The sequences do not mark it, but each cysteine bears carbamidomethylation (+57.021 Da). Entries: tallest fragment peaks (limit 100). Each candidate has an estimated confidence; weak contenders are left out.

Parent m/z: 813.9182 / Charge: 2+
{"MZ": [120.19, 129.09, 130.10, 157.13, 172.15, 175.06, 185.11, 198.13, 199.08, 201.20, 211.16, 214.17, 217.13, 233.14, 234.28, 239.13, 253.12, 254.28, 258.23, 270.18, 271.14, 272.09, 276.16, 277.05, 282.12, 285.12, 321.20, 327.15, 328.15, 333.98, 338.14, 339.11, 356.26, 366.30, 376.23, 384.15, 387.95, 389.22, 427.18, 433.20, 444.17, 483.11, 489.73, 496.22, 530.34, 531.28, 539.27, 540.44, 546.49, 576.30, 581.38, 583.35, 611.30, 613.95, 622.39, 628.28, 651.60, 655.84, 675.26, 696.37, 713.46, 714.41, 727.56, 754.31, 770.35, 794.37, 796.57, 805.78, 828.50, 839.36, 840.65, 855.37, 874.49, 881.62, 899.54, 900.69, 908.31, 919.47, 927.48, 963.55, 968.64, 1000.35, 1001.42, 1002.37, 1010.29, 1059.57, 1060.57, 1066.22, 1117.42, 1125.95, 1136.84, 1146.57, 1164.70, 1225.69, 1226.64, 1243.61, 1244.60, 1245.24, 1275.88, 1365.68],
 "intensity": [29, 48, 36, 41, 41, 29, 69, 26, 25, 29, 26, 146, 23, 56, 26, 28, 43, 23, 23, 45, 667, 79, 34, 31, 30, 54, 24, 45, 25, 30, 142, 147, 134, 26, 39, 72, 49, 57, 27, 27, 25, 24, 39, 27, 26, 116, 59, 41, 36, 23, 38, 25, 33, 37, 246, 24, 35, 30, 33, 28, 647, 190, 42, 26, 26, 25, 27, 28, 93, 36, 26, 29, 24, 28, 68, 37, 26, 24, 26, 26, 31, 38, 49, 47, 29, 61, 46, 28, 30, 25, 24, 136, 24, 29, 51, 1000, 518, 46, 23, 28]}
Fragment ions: 157.13 -> y1-H2O, 175.06 -> y1, 214.17 -> b2, 253.12 -> b3-H2O, 258.23 -> y2-H2O, 271.14 -> b3, 276.16 -> y2, 356.26 -> a4, 366.30 -> b4-H2O, 384.15 -> b4, 389.22 -> y3, 622.39 -> y11^2, 713.46 -> y6, 714.41 -> y6+i, 828.50 -> y7, 899.54 -> y8, 900.69 -> y8+i, 1059.57 -> y9, 1060.57 -> y9+i, 1146.57 -> y10, 1225.69 -> y11-H2O, 1226.64 -> y11-NH3, 1243.61 -> y11, 1244.60 -> y11+i
Best candidate: VNGIPSCADPNLLTR
Certainty: 0.99
Molecular formula: C68H115N21O23S
Calculated monoisotopic mass: 1625.8195 Da
Intensity explained: 61%
Backbone bonds with an ion: 11 of 14
Precursor neutral mass: 1625.822 Da

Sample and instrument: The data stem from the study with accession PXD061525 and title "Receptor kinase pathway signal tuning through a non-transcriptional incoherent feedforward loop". The material is from Arabidopsis thaliana. Experimental condition: treatment: mock; material: seedlings; time: 2 h treatment; extract: anti-GFP immunoprecipitate, MAKR5 gel band 60-100 kDa. Cleaved with trypsin. The data come from Orbitrap Fusion. Fragment masses are of low resolution, good to about 0.5 m/z.